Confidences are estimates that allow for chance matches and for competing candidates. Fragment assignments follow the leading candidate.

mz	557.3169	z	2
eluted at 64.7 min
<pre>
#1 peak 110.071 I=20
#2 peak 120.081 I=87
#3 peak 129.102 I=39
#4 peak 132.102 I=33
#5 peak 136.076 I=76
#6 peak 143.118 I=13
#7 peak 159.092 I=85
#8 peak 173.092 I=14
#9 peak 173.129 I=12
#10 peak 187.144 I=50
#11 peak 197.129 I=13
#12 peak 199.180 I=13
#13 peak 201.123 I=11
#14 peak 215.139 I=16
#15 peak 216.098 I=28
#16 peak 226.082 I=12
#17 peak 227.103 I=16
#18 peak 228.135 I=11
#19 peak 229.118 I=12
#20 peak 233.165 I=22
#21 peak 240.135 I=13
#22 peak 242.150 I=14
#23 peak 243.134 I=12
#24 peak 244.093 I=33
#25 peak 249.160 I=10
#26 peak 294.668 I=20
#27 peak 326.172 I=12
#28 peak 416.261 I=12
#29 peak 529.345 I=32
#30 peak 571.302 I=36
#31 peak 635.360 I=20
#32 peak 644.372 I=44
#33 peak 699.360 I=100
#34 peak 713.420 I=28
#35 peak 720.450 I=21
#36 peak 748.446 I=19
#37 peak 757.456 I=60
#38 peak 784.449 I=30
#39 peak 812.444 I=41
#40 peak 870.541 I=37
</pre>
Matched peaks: 132.102 y(1) +L, 416.261 y(3) +QR, 529.345 y(4) +L, 644.372 y(5) +D, 757.456 y(6) +L, 870.541 y(7) +I, 244.093 b(2) +NE, 226.082 b(2)-H2O, 216.098 a(2)
Putative peptide: NEILDLQRL
Confidence: 0.99
Alternatives: -
Molecular formula: C48H84N14O16
Theoretical neutral mass: 1112.6190 Da
Matched intensity: 25%
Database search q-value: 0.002

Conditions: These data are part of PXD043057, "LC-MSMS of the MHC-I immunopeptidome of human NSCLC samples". Species of origin: Homo sapiens. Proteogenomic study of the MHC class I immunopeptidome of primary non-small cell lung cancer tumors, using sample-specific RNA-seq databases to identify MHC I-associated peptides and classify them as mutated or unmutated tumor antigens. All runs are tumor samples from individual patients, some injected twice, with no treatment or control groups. Conditions of this sample: material: lung tumor tissue; clinical group: non-small cell lung carcinoma; extract: MHC class I immunoprecipitation (W6/32), eluted peptides. These are peptides measured without any protease digest. Data were collected on orbitrap.